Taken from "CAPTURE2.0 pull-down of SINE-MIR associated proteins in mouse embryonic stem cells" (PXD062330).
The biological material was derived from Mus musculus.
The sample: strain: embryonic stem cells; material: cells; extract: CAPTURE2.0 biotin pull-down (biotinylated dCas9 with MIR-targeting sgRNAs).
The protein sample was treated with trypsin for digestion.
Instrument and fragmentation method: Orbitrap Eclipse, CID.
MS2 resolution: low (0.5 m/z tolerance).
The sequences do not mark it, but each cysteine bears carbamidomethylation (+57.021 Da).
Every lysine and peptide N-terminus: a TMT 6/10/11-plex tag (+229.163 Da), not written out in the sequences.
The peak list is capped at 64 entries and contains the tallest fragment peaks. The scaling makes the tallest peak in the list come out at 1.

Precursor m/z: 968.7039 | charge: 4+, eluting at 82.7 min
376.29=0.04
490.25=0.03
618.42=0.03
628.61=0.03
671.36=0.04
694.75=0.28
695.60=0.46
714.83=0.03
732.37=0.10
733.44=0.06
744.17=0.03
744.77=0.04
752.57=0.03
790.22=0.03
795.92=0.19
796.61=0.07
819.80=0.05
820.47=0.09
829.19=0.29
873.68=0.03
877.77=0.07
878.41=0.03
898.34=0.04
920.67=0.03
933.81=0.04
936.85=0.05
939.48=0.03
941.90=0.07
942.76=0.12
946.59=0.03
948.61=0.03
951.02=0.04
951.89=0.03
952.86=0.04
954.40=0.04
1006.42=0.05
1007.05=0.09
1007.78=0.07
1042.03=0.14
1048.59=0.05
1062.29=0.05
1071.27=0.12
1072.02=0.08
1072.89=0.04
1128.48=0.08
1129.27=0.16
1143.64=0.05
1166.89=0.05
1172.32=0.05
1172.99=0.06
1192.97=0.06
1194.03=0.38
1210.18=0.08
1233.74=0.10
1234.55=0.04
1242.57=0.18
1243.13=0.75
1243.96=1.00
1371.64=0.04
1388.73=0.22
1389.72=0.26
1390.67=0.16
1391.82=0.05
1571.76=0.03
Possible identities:
1. AFLQAILEHEEQDEEEDEVPDDETVNQMIAR (90%)
Elemental formula: C161[13C]4H256N41[15N]O63S
Calculated monoisotopic mass: 3870.7945 Da
Intensity explained: 20%
Bonds covered: 9 of 30
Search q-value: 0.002
Neutral mass: 3870.786 Da
Order not shown by the fragments: A1-I6, L7-E15, P20-V25, M28-R31
Fragment annotation: 694.75 [y12^2+]; 1388.73 [y12]; 1242.57 [b19^2+]; 1071.27 [b16^2+]; 1233.74 [b19-H2O^2+]; 732.37 [y6]; 1128.48 [b17^2+]; 1192.97 [b18^2+]; 733.44 [y6 isotope]; 1006.42 [b15^2+]; 671.36 [b4-H2O]; 1371.64 [y12-NH3]; 618.42 [y5]; 490.25 [y4]; 873.68 [b6]